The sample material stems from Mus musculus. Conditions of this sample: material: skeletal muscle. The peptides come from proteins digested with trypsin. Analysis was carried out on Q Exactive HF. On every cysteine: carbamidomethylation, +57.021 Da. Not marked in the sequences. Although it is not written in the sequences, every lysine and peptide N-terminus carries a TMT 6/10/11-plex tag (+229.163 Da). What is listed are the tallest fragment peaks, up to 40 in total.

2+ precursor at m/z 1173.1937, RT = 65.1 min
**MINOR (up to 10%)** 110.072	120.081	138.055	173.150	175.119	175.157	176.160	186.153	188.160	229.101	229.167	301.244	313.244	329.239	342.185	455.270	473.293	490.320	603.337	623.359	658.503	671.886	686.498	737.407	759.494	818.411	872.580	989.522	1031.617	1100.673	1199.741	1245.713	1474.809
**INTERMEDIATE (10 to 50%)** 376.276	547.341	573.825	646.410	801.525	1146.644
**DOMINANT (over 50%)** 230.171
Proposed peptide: VKDTEDVPMILVGNK [high]
Modifications: only the fixed ones; Monoisotopic mass: 2344.3645 Da; Error: +3.6 ppm; Explained intensity: 82%; Measured neutral mass: 2344.373 Da
Interpreted peaks: 229.101 is PM internal; 230.171 is intact tag; 301.244 is a1; 329.239 is b1; 342.185 is PMI internal; 376.276 is y1; 455.270 is PMIL internal; 473.293 is y2-NH3; 490.320 is y2; 547.341 is y3; 623.359 is b7²⁺; 646.410 is y4; 658.503 is a2; 671.886 is b8²⁺; 686.498 is b2; 737.407 is b9²⁺; 759.494 is y5; 801.525 is b3; 872.580 is y6; 1031.617 is b5; 1100.673 is y8; 1146.644 is b6; 1199.741 is y9; 1245.713 is b7